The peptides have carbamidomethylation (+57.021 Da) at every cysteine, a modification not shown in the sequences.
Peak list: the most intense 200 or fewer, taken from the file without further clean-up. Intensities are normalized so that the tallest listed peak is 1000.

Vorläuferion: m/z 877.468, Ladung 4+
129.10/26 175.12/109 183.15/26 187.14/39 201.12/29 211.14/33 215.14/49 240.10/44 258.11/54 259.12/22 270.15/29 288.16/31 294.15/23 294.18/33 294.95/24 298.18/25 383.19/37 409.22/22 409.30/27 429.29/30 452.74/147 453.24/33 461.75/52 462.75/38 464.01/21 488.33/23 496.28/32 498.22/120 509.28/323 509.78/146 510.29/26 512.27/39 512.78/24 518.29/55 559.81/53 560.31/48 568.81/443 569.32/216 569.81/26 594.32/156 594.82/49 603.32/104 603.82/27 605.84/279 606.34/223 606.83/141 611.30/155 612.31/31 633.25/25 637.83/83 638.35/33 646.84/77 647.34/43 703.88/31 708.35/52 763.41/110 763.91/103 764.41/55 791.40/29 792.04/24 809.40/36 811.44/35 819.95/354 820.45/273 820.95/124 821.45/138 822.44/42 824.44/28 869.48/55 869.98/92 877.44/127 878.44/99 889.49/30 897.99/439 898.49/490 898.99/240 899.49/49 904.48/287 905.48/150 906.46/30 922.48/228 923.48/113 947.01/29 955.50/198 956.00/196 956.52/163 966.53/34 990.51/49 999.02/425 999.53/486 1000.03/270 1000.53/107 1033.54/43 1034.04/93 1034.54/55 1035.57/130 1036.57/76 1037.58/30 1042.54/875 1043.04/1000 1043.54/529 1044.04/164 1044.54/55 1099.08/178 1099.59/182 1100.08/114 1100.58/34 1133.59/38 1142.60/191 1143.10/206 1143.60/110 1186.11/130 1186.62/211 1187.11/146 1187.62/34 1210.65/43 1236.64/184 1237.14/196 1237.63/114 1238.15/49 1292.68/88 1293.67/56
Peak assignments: y1 = 175.12; a2 = 183.15; LT-CO internal = 187.14; SL internal = 201.12; b2 = 211.14; LT internal = 215.14; SSL-H2O internal = 270.15; SSL internal = 288.16; PADV internal = 383.19; b5 = 496.28; PADVD internal = 498.22; y14+++ = 509.28; y10-NH3++ = 568.81; y10-NH3++ M+1 = 569.32; y10-NH3++ M+2 = 569.81; y11++ = 605.84; y11++ M+1 = 606.34; y11++ M+2 = 606.83; b6 = 611.30; b6 M+1 = 612.31; y13-H2O++ = 703.88; b7 = 708.35; y14++ = 763.41; y14++ M+1 = 763.91; y14++ M+2 = 764.41; y15-NH3++ = 811.44; y15++ = 819.95; y15++ M+1 = 820.45; y15++ M+2 = 820.95; y15++ M+3 = 821.45; y16++ = 869.48; y17-NH3++ = 889.49; y17++ = 897.99; y17++ M+1 = 898.49; y17++ M+2 = 898.99; y17++ M+3 = 899.49; b9-H2O = 904.48; b9-H2O M+1 = 905.48; b9 = 922.48; b9 M+1 = 923.48; y18-NH3++ = 947.01; y18++ = 955.50; y18++ M+1 = 956.00; y19-NH3++ = 990.51; y19++ = 999.02; y19++ M+1 = 999.53; y19++ M+2 = 1000.03; y19++ M+3 = 1000.53; y20-H2O++ = 1033.54; y20-NH3++ = 1034.04; y20-NH3++ M+1 = 1034.54; b10 = 1035.57; b10 M+1 = 1036.57; b10 M+2 = 1037.58; y20++ = 1042.54; y20++ M+1 = 1043.04; y20++ M+2 = 1043.54; y20++ M+3 = 1044.04; y21++ = 1099.08; y21++ M+1 = 1099.59; y21++ M+2 = 1100.08; y21++ M+3 = 1100.58; y22-H2O++ = 1133.59; y22++ = 1142.60; y22++ M+1 = 1143.10; y22++ M+2 = 1143.60; y23++ = 1186.11; y23++ M+1 = 1186.62; y11 = 1210.65; y24++ = 1236.64; y24++ M+1 = 1237.14; y24++ M+2 = 1237.63; b13-H2O = 1292.68; b13-H2O M+1 = 1293.67
Putative peptide: IPADVDPLTITSSLSSDGVLTVN[Deamidated]GPRKQVSGPER
Posterior probability: 90%
Competing matches: PIADVDPLTITSSLSSDGVLTVN[Deamidated]GPRKQVSGPER - 5%
The peaks leave doubt about the order of one residue pair.
Calculated monoisotopic mass: 3505.8264 Da
Intensity explained: 83%
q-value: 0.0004
Order not shown by the fragments: I1-P2, A3-V5, L8-T9, T21-N23, G24-E33

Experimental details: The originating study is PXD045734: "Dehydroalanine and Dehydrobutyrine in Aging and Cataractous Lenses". In terms of species, the sample is from Homo sapiens. Recorded for this sample: material: lens fiber cells; extract: urea-insoluble fraction; lens region: cortex. Digest: trypsin. MS instrument: Q Exactive | fragmentation: HCD.